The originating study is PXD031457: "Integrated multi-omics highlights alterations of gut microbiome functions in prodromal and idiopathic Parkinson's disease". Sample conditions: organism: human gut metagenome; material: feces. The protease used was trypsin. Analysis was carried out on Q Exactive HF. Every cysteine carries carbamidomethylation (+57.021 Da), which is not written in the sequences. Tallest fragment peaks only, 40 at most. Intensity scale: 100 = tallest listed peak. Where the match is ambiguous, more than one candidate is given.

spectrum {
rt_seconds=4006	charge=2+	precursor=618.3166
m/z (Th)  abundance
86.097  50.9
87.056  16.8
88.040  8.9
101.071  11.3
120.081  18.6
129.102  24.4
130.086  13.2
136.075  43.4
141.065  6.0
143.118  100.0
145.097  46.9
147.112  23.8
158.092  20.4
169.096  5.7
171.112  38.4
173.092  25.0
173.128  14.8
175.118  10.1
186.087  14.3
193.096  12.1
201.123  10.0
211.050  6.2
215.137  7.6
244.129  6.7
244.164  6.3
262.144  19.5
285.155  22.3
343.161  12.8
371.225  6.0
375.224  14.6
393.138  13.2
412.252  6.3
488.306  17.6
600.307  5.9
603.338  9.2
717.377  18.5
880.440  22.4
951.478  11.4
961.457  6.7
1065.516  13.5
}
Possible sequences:
#1 AVNAYNDLLDK, probability 0.99
Mods: none | Precursor mass error: -0.6 ppm | Backbone bonds with an ion: 8 of 10 | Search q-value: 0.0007 | Measured neutral mass: 1234.619 Da | Residues whose order the peaks leave open: A1-V2, L9-D10
Fragment ions:
147.11,y1
375.22,y3
488.31,y4
603.34,y5
717.38,y6
880.44,y7
951.48,y8
1065.52,y9
171.11,b2
285.16,b3
129.10,y1-H2O
130.09,y1-NH3
244.13,y2-H2O
143.12,a2
158.09,int NA-CO
186.09,int NA
343.16,int NDL
393.14,int YND
86.10,immonium L/I
87.06,immonium N
88.04,immonium D
136.08,immonium Y